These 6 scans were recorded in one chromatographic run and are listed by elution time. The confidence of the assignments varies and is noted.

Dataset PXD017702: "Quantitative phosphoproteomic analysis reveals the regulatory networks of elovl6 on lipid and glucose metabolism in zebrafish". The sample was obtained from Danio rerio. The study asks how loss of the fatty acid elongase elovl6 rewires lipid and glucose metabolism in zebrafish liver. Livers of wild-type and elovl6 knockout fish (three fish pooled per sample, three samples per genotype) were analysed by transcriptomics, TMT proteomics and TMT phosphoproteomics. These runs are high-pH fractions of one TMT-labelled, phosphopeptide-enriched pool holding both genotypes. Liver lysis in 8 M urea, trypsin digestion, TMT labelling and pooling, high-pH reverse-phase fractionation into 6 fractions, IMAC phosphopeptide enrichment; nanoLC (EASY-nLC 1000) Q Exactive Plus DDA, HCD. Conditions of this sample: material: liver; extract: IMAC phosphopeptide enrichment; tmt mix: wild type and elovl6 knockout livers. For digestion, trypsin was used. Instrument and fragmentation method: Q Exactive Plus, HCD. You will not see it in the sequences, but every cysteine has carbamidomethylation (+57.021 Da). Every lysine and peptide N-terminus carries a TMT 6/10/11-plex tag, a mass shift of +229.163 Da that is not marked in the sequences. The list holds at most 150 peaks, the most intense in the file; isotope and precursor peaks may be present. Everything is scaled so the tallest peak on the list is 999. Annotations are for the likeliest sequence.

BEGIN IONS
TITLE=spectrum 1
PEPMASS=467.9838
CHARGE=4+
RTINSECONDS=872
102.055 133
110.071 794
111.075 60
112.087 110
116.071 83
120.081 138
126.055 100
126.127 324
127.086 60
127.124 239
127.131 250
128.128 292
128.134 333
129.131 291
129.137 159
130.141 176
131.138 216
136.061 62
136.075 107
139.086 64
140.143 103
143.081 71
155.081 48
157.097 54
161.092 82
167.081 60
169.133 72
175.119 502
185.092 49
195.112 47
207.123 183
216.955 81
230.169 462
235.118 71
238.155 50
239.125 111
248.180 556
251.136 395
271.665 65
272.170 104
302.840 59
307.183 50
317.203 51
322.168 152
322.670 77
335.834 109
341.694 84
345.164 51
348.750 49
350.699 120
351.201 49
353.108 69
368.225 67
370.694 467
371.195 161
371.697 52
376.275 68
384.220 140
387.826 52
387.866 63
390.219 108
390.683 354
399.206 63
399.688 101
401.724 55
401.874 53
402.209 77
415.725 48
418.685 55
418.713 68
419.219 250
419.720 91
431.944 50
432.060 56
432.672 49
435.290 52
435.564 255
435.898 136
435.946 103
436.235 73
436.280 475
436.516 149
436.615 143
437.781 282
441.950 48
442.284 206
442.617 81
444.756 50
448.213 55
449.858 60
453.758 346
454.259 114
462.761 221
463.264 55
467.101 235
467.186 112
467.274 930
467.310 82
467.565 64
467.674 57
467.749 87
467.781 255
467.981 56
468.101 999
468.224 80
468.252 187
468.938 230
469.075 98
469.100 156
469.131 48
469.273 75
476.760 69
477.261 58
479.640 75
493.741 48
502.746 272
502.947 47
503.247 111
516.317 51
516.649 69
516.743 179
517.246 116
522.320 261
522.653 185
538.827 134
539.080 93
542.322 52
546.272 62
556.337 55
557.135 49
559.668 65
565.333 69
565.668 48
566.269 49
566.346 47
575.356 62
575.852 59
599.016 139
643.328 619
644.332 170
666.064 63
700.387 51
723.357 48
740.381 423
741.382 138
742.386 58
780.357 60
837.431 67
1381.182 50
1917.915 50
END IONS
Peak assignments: imm. H at 110.071 | imm. H M+1 at 111.075 | imm. R-NH3 at 112.087 | imm. F at 120.081 | tag reporter at 126.127 | tag reporter at 127.124 | tag reporter at 127.131 | tag reporter at 128.128 | tag reporter at 128.134 | tag reporter at 129.131 | tag reporter at 129.137 | tag reporter at 130.141 | tag reporter at 131.138 | y1 at 175.119 | tag ion at 230.169 | b3-H3PO4++ at 271.665 | b4-H3PO4++ at 307.183 | y5++ at 322.168 | y5++ M+1 at 322.670 | b5-H3PO4++ at 350.699 | b5-H3PO4++ M+1 at 351.201 | y6++ at 370.694 | y6++ M+1 at 371.195 | y6++ M+2 at 371.697 | b5-H2O++ at 390.683 | y3 at 399.206 | b5++ at 399.688 | y7++ at 419.219 | y7++ M+1 at 419.720 | b6++ at 448.213 | precursor++++ at 467.981 | b7++ at 516.743 | b7++ M+1 at 517.246 | b3-H3PO4 at 542.322 | y4 at 546.272 | internal PPFSH at 566.269 | y5 at 643.328 | y5 M+1 at 644.332 | b5-H3PO4 at 700.387 | y6-NH3 at 723.357 | y6 at 740.381 | y6 M+1 at 741.382 | y6 M+2 at 742.386 | b5-H2O at 780.357 | y7 at 837.431
Candidate: RSS(ph)ASPHPPPFSHR (prob. 50%); else RS(ph)SASPHPPPFSHR (prob. 45%)
The doubt is over which residue is modified.

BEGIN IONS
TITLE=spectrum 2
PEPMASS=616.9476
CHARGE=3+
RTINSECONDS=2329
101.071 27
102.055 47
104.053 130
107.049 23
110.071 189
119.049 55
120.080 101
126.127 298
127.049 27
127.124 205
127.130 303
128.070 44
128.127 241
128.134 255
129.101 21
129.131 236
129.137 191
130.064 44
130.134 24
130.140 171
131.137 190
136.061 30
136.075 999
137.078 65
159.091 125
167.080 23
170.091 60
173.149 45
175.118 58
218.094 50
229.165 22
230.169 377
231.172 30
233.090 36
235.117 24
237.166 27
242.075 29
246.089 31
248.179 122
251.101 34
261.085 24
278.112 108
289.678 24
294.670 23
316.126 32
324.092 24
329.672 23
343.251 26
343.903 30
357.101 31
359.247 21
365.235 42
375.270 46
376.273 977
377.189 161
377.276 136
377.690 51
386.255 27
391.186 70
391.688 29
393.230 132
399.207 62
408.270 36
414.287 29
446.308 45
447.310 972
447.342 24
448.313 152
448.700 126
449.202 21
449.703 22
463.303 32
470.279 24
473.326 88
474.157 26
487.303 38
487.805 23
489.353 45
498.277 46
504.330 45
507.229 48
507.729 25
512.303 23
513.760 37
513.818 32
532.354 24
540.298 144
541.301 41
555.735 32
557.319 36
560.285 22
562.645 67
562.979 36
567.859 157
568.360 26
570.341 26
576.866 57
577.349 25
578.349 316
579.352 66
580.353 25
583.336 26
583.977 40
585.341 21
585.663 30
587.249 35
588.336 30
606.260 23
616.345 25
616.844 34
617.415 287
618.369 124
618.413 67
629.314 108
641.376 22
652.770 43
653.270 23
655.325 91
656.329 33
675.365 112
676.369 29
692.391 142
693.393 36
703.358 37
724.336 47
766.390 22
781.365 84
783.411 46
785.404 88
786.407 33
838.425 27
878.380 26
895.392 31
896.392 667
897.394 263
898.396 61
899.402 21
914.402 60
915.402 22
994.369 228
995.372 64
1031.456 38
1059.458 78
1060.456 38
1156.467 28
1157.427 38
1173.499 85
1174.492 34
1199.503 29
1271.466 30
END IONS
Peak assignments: imm. M at 104.053 | imm. F at 120.080 | tag reporter at 126.127 | tag reporter at 127.124 | tag reporter at 127.130 | tag reporter at 128.127 | tag reporter at 128.134 | tag reporter at 129.131 | tag reporter at 129.137 | tag reporter at 130.134 | tag reporter at 130.140 | tag reporter at 131.137 | imm. Y at 136.075 | imm. Y M+1 at 137.078 | internal NM-CO at 218.094 | tag ion at 230.169 | tag ion M+1 at 231.172 | internal NM at 246.089 | internal YN at 278.112 | y3++ at 289.678 | y1-NH3 at 359.247 | a1 at 365.235 | y1 at 376.273 | y1 M+1 at 377.276 | b1 at 393.230 | y2 at 447.310 | y2 M+1 at 448.313 | a2 at 512.303 | b2 at 540.298 | b2 M+1 at 541.301 | y3 at 578.349 | y3 M+1 at 579.352 | y3 M+2 at 580.353 | b3 at 655.325 | b3 M+1 at 656.329 | y4-NH3 at 675.365 | y4-NH3 M+1 at 676.369 | y4 at 692.391 | y4 M+1 at 693.393 | b5-H3PO4 at 781.365 | y5-NH3 at 838.425 | b6-H3PO4 at 896.392 | b6-H3PO4 M+1 at 897.394 | b6-H3PO4 M+2 at 898.396 | b6-H3PO4 M+3 at 899.402 | b6 at 994.369 | b6 M+1 at 995.372 | b7-H3PO4 at 1059.458 | b7-H3PO4 M+1 at 1060.456 | b7 at 1157.427 | b8-H3PO4 at 1173.499 | b8-H3PO4 M+1 at 1174.492 | b8 at 1271.466
Candidate: YFDS(ph)GDYNMAK (prob. 99%)

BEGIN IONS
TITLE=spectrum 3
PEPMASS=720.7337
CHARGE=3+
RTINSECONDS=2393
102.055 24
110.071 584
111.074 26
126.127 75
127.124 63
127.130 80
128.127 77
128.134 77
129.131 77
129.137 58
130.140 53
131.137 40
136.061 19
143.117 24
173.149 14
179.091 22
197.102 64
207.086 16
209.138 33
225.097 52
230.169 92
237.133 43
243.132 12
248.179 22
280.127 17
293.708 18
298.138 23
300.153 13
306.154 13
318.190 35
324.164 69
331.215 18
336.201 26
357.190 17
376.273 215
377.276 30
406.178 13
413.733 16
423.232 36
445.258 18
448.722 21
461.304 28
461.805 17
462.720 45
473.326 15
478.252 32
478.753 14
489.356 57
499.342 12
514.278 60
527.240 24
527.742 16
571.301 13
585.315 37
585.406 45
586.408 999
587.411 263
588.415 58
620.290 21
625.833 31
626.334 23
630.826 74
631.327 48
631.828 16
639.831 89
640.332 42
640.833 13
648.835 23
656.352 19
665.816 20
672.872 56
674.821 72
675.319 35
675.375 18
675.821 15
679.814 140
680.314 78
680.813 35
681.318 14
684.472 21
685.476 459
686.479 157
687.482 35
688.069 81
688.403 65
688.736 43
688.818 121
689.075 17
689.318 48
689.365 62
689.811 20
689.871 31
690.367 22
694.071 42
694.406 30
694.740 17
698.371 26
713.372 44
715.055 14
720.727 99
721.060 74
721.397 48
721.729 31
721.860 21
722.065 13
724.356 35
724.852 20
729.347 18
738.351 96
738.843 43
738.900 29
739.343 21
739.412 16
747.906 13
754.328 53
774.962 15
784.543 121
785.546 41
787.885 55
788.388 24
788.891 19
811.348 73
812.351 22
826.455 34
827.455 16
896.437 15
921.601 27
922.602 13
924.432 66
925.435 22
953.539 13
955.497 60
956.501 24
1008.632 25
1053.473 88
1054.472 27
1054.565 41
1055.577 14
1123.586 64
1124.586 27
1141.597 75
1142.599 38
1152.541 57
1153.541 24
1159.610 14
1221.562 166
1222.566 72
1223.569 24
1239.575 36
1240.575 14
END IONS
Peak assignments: imm. E at 102.055 | imm. H at 110.071 | imm. H M+1 at 111.074 | tag reporter at 126.127 | tag reporter at 127.124 | tag reporter at 127.130 | tag reporter at 128.127 | tag reporter at 128.134 | tag reporter at 129.131 | tag reporter at 129.137 | tag reporter at 130.140 | tag reporter at 131.137 | internal SH-CO at 197.102 | internal SH-H2O at 207.086 | internal HV-CO at 209.138 | internal SH at 225.097 | tag ion at 230.169 | internal HV at 237.133 | internal IE at 243.132 | y3++ at 293.708 | internal GIE at 300.153 | internal VSH-H2O at 306.154 | internal VSH at 324.164 | b1 at 331.215 | internal HVV at 336.201 | y1 at 376.273 | y1 M+1 at 377.276 | internal VSHV at 423.232 | b2 at 445.258 | y6++ at 461.304 | y6++ M+1 at 461.805 | y2 at 489.356 | b3-H3PO4 at 514.278 | b4-H3PO4 at 585.315 | y3 at 586.408 | y3 M+1 at 587.411 | y3 M+2 at 588.415 | b11-H3PO4++ at 639.831 | b11-H3PO4++ M+1 at 640.332 | b11-H3PO4++ M+2 at 640.833 | b5-H3PO4 at 656.352 | b11-H2O++ at 679.814 | b11-H2O++ M+1 at 680.314 | b11-H2O++ M+2 at 680.813 | b11-H2O++ M+3 at 681.318 | y4 at 685.476 | y4 M+1 at 686.479 | y4 M+2 at 687.482 | precursor-H3PO4+++ at 688.069 | precursor-H3PO4+++ M+1 at 688.403 | precursor-H3PO4+++ M+2 at 688.736 | b11++ at 688.818 | precursor-H3PO4+++ M+3 at 689.075 | b11++ M+1 at 689.318 | b12-H3PO4++ at 689.365 | b12-H3PO4++ M+1 at 689.871 | b12-H3PO4++ M+2 at 690.367 | b6-H3PO4 at 713.372 | precursor-NH3+++ at 715.055 | precursor+++ at 720.727 | precursor+++ M+1 at 721.060 | precursor+++ M+2 at 721.397 | precursor+++ M+3 at 721.729 | b12-H2O++ at 729.347 | b12++ at 738.351 | b13-H3PO4++ at 738.900 | b5 at 754.328 | y13++ at 774.962 | y5 at 784.543 | y5 M+1 at 785.546 | b13++ at 787.885 | b13++ M+1 at 788.388 | b13++ M+2 at 788.891 | b6 at 811.348 | b6 M+1 at 812.351 | b7-H3PO4 at 826.455 | b7-H3PO4 M+1 at 827.455 | a7 at 896.437 | y6 at 921.601 | y6 M+1 at 922.602 | b7 at 924.432 | b7 M+1 at 925.435 | b8-H3PO4 at 955.497 | b8-H3PO4 M+1 at 956.501 | y7 at 1008.632 | b8 at 1053.473 | b8 M+1 at 1054.472 | b9-H3PO4 at 1054.565 | b9-H3PO4 M+1 at 1055.577 | b10-H3PO4 at 1141.597 | b10-H3PO4 M+1 at 1142.599 | b9 at 1152.541 | b9 M+1 at 1153.541 | b10-H2O at 1221.562 | b10-H2O M+1 at 1222.566 | b10-H2O M+2 at 1223.569 | b10 at 1239.575 | b10 M+1 at 1240.575
Candidate: TNS(ph)AAGIEVSHVVPIK (prob. 95%)

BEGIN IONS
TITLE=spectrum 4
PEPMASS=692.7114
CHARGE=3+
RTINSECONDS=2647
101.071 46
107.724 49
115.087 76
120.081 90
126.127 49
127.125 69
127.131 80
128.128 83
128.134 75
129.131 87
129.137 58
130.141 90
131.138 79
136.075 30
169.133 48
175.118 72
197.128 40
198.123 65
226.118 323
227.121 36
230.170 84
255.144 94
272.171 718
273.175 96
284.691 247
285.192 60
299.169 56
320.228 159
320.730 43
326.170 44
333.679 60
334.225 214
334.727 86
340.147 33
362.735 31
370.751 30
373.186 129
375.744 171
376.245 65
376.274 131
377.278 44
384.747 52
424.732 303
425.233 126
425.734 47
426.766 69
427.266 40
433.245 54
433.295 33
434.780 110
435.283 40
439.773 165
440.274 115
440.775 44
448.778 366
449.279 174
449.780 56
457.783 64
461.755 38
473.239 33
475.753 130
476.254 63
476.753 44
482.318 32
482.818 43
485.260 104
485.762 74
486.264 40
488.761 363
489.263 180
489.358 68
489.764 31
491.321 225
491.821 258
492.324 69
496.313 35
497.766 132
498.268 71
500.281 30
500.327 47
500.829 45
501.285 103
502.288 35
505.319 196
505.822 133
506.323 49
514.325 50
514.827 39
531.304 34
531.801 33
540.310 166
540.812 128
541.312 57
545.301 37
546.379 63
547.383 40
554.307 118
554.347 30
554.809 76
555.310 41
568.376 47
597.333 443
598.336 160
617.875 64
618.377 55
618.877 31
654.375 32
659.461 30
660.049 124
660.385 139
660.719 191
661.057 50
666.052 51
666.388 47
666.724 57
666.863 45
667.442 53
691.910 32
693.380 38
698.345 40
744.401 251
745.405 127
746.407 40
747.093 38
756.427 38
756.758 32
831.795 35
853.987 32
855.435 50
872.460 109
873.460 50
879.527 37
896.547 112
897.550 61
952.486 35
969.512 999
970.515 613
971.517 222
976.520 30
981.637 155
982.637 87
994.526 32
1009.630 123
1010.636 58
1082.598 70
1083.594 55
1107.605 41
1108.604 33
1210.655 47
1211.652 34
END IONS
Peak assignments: imm. Q at 101.071 | imm. F at 120.081 | tag reporter at 126.127 | tag reporter at 127.125 | tag reporter at 127.131 | tag reporter at 128.128 | tag reporter at 128.134 | tag reporter at 129.131 | tag reporter at 129.137 | tag reporter at 130.141 | tag reporter at 131.138 | internal PV-CO at 169.133 | y1 at 175.118 | internal PV at 197.128 | internal PQ-CO at 198.123 | internal PQ at 226.118 | internal PQ M+1 at 227.121 | tag ion at 230.170 | y2-NH3 at 255.144 | y2 at 272.171 | y2 M+1 at 273.175 | b3-H3PO4++ at 284.691 | b3-H3PO4++ M+1 at 285.192 | y5++ at 299.169 | internal PVE at 326.170 | b3++ at 333.679 | b4-H3PO4++ at 334.225 | b4-H3PO4++ M+1 at 334.727 | internal PQF at 373.186 | b5-H3PO4++ at 384.747 | b5-H2O++ at 424.732 | b5-H2O++ M+1 at 425.233 | b5-H2O++ M+2 at 425.734 | b6-H3PO4++ at 448.778 | b6-H3PO4++ M+1 at 449.279 | b6-H3PO4++ M+2 at 449.780 | internal FPVE at 473.239 | y8++ at 485.260 | y8++ M+1 at 485.762 | y8++ M+2 at 486.264 | b6-H2O++ at 488.761 | b6-H2O++ M+1 at 489.263 | b6-H2O++ M+2 at 489.764 | b6++ at 497.766 | b6++ M+1 at 498.268 | y4 at 500.281 | b7-H3PO4++ at 505.319 | b7-H3PO4++ M+1 at 505.822 | b7-H3PO4++ M+2 at 506.323 | b7-H2O++ at 545.301 | b7++ at 554.307 | b7++ M+1 at 554.809 | b7++ M+2 at 555.310 | b3-H3PO4 at 568.376 | y5 at 597.333 | y5 M+1 at 598.336 | b9-H3PO4++ at 617.875 | b9-H3PO4++ M+1 at 618.377 | b9-H3PO4++ M+2 at 618.877 | precursor-H3PO4+++ at 660.049 | precursor-H3PO4+++ M+1 at 660.385 | precursor-H3PO4+++ M+2 at 660.719 | precursor-H3PO4+++ M+3 at 661.057 | b9++ at 666.863 | b4-H3PO4 at 667.442 | internal PQFPVE at 698.345 | y6 at 744.401 | y6 M+1 at 745.405 | y6 M+2 at 746.407 | b13-H3PO4++ at 853.987 | y7-NH3 at 855.435 | y7 at 872.460 | y7 M+1 at 873.460 | b6-H3PO4 at 896.547 | b6-H3PO4 M+1 at 897.550 | y8-NH3 at 952.486 | y8 at 969.512 | y8 M+1 at 970.515 | y8 M+2 at 971.517 | b6-H2O at 976.520 | b6 at 994.526 | b7-H3PO4 at 1009.630 | b7-H3PO4 M+1 at 1010.636 | y9 at 1082.598 | y9 M+1 at 1083.594 | b7 at 1107.605 | b7 M+1 at 1108.604 | y10 at 1210.655 | y10 M+1 at 1211.652
Candidate: RIS(ph)VTQIPQFPVEPR (prob. 99%)

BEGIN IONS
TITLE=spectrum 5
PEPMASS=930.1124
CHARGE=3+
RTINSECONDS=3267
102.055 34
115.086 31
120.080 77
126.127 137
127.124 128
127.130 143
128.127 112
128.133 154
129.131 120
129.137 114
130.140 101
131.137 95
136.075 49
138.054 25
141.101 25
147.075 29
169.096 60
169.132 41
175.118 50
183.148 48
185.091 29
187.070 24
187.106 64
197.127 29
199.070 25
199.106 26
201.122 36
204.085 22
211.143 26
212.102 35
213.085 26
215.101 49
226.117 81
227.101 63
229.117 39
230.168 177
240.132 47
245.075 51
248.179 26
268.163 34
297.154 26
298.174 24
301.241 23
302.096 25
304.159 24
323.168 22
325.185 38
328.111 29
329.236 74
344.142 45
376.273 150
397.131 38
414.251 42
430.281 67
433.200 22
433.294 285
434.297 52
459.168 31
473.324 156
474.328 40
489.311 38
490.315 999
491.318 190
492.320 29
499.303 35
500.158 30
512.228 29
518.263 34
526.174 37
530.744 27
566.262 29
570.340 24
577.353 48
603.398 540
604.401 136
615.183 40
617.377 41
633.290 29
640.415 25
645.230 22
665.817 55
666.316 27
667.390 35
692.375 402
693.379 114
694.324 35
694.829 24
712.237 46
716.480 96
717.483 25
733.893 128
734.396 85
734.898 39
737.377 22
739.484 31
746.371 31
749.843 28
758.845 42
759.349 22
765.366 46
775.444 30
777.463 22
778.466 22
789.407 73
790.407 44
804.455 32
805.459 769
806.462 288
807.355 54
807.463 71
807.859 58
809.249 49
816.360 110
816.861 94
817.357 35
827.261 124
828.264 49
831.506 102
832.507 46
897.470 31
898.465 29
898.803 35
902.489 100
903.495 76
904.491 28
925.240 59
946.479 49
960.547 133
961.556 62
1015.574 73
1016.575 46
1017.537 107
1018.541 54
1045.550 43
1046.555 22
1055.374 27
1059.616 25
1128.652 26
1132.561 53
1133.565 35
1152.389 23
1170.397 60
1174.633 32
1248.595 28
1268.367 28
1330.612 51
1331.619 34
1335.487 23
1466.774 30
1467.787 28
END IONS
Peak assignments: imm. E at 102.055 | imm. F at 120.080 | tag reporter at 126.127 | tag reporter at 127.124 | tag reporter at 127.130 | tag reporter at 128.127 | tag reporter at 128.133 | tag reporter at 129.131 | tag reporter at 129.137 | tag reporter at 130.140 | tag reporter at 131.137 | internal LP-CO at 183.148 | internal PD-CO at 185.091 | internal EG at 187.070 | internal DV-CO at 187.106 | internal DL-CO at 201.122 | internal LP at 211.143 | internal PD at 213.085 | internal DV at 215.101 | internal DL at 229.117 | tag ion at 230.168 | internal ED at 245.075 | a1 at 301.241 | internal GED at 302.096 | internal PDD at 328.111 | b1 at 329.236 | internal EDV at 344.142 | y1 at 376.273 | b2 at 430.281 | y2 at 433.294 | y2 M+1 at 434.297 | internal DVED at 459.168 | y3 at 490.315 | y3 M+1 at 491.318 | y3 M+2 at 492.320 | b3 at 577.353 | y4 at 603.398 | y4 M+1 at 604.401 | b4 at 692.375 | b4 M+1 at 693.379 | y5 at 716.480 | y5 M+1 at 717.483 | a5 at 777.463 | a5 M+1 at 778.466 | b5 at 805.459 | b5 M+1 at 806.462 | b5 M+2 at 807.463 | y6 at 831.506 | y6 M+1 at 832.507 | y7 at 960.547 | y7 M+1 at 961.556 | b7 at 1017.537 | b7 M+1 at 1018.541 | y8 at 1059.616 | b8 at 1132.561 | b8 M+1 at 1133.565 | y9 at 1174.633
Candidate: VTFDLPDDS(ph)EGEDVEDILGGK (prob. 99%)

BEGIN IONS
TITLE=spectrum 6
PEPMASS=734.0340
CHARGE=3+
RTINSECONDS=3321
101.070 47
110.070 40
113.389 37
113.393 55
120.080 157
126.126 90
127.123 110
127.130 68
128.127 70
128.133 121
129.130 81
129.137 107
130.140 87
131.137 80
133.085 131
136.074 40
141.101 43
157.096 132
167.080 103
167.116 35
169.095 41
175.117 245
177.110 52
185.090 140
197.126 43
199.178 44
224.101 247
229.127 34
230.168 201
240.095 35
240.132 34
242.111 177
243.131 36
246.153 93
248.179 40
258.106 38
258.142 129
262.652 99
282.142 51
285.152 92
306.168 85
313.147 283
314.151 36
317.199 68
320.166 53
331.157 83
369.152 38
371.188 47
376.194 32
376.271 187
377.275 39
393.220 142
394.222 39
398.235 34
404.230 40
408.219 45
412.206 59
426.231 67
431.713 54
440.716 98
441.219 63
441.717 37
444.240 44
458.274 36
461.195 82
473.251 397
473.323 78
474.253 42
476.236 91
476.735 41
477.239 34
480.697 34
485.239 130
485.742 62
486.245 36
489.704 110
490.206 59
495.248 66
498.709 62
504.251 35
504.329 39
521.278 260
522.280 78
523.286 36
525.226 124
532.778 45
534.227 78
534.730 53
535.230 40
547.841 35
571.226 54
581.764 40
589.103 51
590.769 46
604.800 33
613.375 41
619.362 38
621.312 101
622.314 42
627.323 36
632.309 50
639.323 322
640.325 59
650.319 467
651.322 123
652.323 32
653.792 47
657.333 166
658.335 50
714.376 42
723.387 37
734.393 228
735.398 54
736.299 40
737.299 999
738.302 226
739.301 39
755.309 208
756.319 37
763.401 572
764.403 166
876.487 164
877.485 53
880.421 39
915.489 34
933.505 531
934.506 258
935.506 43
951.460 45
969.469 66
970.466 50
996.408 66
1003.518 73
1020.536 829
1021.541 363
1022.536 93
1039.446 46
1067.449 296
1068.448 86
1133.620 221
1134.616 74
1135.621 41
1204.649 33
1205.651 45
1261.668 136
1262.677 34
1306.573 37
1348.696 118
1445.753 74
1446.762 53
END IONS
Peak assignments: imm. Q at 101.070 | imm. F at 120.080 | tag reporter at 126.126 | tag reporter at 127.123 | tag reporter at 127.130 | tag reporter at 128.127 | tag reporter at 128.133 | tag reporter at 129.130 | tag reporter at 129.137 | tag reporter at 130.140 | tag reporter at 131.137 | internal PS-CO at 157.096 | internal PS-H2O at 167.080 | y1 at 175.117 | internal PS at 185.090 | internal PSG-H2O at 224.101 | y2-NH3 at 229.127 | tag ion at 230.168 | internal EQ-H2O at 240.095 | internal LSG-H2O at 240.132 | internal PSG at 242.111 | internal LE at 243.131 | y2 at 246.153 | internal EQ at 258.106 | internal LSG at 258.142 | internal PSP at 282.142 | internal PSGA at 313.147 | internal PSGA M+1 at 314.151 | b1 at 317.199 | internal LEQ at 371.188 | y3-NH3 at 376.194 | y3 at 393.220 | y3 M+1 at 394.222 | b2 at 404.230 | internal PSGAL at 426.231 | b3-H3PO4 at 473.251 | b3-H3PO4 M+1 at 474.253 | y4-NH3 at 504.251 | y4 at 521.278 | y4 M+1 at 522.280 | y4 M+2 at 523.286 | b3 at 571.226 | y5-H2O at 632.309 | y5 at 650.319 | y5 M+1 at 651.322 | y5 M+2 at 652.323 | b5-H3PO4 at 657.333 | b5-H3PO4 M+1 at 658.335 | y14-H2O++ at 714.376 | y14++ at 723.387 | b5-H2O at 737.299 | b5-H2O M+1 at 738.302 | b5-H2O M+2 at 739.301 | b5 at 755.309 | b5 M+1 at 756.319 | y6 at 763.401 | y6 M+1 at 764.403 | y7 at 876.487 | y7 M+1 at 877.485 | y8-H2O at 915.489 | y8 at 933.505 | y8 M+1 at 934.506 | y8 M+2 at 935.506 | b9-H3PO4 at 969.469 | b9-H3PO4 M+1 at 970.466 | b8 at 996.408 | y9-NH3 at 1003.518 | y9 at 1020.536 | y9 M+1 at 1021.541 | y9 M+2 at 1022.536 | b9 at 1067.449 | b9 M+1 at 1068.448 | y10 at 1133.620 | y10 M+1 at 1134.616 | y10 M+2 at 1135.621 | y11 at 1204.649 | y11 M+1 at 1205.651 | y12 at 1261.668 | y12 M+1 at 1262.677 | b12-H2O at 1306.573 | y13 at 1348.696 | y14 at 1445.753 | y14 M+1 at 1446.762
Candidate: SSS(ph)PSPSGALSGLLEQFAR (prob. 98%)